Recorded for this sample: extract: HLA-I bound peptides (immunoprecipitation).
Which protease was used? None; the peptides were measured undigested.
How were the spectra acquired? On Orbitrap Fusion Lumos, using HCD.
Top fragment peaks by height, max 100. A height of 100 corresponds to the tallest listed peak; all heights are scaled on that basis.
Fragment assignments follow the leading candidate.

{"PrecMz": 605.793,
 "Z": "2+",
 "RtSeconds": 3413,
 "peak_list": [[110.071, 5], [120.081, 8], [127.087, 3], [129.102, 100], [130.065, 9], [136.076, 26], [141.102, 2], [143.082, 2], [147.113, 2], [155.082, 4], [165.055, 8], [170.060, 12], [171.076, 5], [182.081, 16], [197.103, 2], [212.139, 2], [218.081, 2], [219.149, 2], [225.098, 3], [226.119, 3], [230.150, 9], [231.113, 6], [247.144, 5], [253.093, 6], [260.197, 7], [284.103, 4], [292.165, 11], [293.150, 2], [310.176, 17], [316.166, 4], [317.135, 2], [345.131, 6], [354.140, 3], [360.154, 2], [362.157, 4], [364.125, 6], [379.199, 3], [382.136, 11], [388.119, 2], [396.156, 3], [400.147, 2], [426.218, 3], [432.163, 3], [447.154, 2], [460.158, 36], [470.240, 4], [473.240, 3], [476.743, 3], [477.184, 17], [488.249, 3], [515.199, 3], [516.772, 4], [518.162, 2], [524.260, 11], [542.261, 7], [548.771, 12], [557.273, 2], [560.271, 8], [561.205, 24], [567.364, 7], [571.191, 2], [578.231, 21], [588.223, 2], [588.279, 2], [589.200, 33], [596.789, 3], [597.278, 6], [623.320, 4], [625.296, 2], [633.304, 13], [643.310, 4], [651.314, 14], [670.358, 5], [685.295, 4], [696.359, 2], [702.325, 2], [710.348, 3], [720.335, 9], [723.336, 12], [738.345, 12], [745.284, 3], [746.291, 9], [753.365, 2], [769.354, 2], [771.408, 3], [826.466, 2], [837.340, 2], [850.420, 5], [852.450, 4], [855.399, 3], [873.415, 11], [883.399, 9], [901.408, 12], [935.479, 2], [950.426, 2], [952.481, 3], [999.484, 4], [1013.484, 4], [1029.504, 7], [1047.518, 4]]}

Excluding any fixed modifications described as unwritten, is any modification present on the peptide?
Yes, the following: cyclisation to pyroglutamate on the N-terminus.

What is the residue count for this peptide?
It has 9 residues.

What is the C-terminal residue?
Y = tyrosine.

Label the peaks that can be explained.
182.081  y1 +Y
310.176  y2 +K
473.240  y3 +Y
560.271  y4 +S
723.336  y5 +Y
426.218  y6++ +K
952.481  y7 +T
476.743  y7++
360.154  b3 +(pyro)-QFT
488.249  b4 +K
651.314  b5 +Y
738.345  b6 +S
901.408  b7 +Y
1029.504  b8 +K
292.165  y2-H2O
293.150  y2-NH3
542.261  y4-H2O
470.240  b4-H2O
633.304  b5-H2O
720.335  b6-H2O
883.399  b7-H2O
231.113  a2
623.320  a5
710.348  a6
873.415  a7
596.789  prec-H2O++
597.278  prec-NH3++
379.199  internal-KYS
120.081  Imm-F
136.076  Imm-Y

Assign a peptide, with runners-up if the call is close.
(pyro)-QFTKYSYKY (confidence 0.99)

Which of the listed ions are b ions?
b3, b4, b5, b6, b7 and b8.

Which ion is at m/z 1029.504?
The m/z 1029.504 peak is b8, meaning the first 8 residues (QFTKYSYK), charge 1+.